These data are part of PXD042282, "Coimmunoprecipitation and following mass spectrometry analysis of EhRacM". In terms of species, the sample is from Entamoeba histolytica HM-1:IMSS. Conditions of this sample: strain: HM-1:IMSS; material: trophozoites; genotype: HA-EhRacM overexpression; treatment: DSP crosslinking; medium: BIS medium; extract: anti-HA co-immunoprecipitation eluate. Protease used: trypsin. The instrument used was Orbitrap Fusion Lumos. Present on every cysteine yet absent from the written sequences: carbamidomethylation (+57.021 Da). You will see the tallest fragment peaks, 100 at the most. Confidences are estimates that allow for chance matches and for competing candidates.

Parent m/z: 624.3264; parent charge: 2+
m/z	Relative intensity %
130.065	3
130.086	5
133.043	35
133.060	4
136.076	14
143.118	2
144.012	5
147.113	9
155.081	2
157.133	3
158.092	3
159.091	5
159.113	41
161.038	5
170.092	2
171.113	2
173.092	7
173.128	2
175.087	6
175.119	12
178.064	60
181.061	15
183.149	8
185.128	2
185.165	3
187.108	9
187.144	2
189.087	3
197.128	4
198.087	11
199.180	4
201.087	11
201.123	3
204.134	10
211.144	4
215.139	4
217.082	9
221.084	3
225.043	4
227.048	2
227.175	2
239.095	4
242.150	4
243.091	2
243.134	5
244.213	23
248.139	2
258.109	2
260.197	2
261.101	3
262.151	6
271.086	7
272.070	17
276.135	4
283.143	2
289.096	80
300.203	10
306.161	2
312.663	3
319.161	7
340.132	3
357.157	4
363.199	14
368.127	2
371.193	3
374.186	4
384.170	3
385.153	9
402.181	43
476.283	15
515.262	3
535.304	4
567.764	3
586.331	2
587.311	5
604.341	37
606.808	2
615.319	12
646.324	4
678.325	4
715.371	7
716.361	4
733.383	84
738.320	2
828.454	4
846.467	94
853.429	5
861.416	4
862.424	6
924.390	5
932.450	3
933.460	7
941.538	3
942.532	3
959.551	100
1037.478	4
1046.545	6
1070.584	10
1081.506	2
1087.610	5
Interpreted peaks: 175.119: y1 +R | 262.151: y2 +S | 363.199: y3 +T | 476.283: y4 +L | 604.341: y5 +Q | 733.383: y6 +E | 846.467: y7 +L | 959.551: y8 +L | 1087.610: y9 +Q | 289.096: b2 +CQ | 402.181: b3 +L | 515.262: b4 +L | 158.092: y1-NH3 | 586.331: y5-H2O | 587.311: y5-NH3 | 715.371: y6-H2O | 716.361: y6-NH3 | 828.454: y7-H2O | 941.538: y8-H2O | 942.532: y8-NH3 | 1070.584: y9-NH3 | 535.304: y9-H2O++ | 271.086: b2-H2O | 272.070: b2-NH3 | 384.170: b3-H2O | 385.153: b3-NH3 | 133.043: a1 | 261.101: a2 | 374.186: a3 | 615.319: parent-H2O++ | 187.144: int LT-CO | 189.087: int TS | 197.128: int LT-H2O | 199.180: int LL-CO | 215.139: int LT | 227.175: int LL | 242.150: int QL | 243.134: int LE | 258.109: int EQ | 371.193: int LEQ
Sequence: CQLLEQLTSR (very high, 99%)
Molecular formula: C51H90N16O18S; Mass error: +3.4 ppm; Backbone bonds with an ion: 9 of 9; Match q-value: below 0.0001; Precursor neutral mass: 1246.638 Da; Residues whose order the peaks leave open: none